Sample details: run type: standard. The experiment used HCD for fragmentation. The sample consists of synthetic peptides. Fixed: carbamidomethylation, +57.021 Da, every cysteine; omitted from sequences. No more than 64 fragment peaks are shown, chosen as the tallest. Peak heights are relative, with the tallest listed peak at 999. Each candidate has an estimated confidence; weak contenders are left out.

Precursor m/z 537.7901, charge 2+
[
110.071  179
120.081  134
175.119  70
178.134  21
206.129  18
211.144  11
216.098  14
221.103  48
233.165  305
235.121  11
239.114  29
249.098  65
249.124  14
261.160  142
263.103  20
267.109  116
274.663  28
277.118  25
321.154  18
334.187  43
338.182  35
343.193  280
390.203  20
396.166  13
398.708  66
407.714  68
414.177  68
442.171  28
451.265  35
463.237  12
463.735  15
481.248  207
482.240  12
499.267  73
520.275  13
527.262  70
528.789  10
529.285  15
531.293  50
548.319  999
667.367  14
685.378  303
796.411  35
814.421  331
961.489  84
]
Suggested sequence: LFEHPLYR 0.99
Modified residues: none
Error: -0.2 ppm
Neutral mass: 1073.566 Da
Fragment matches: [(175.119, "y(1)"), (338.182, "y(2)"), (451.265, "y(3)"), (548.319, "y(4)"), (274.663, "y(4)²⁺"), (685.378, "y(5)"), (343.193, "y(5)²⁺"), (814.421, "y(6)"), (407.714, "y(6)²⁺"), (961.489, "y(7)"), (481.248, "y(7)²⁺"), (261.160, "b(2)"), (390.203, "b(3)"), (527.262, "b(4)"), (321.154, "y(2)-NH3"), (531.293, "y(4)-NH3"), (796.411, "y(6)-H2O"), (398.708, "y(6)-H2O²⁺"), (233.165, "a(2)"), (499.267, "a(4)"), (528.789, "prec-H2O²⁺"), (211.144, "internal-PL"), (235.121, "internal-HP"), (239.114, "internal-EH-CO"), (249.098, "internal-EH-H2O"), (249.124, "internal-FE-CO"), (267.109, "internal-EH"), (277.118, "internal-FE"), (396.166, "internal-FEH-H2O"), (414.177, "internal-FEH"), (110.071, "imm. H"), (120.081, "imm. F")]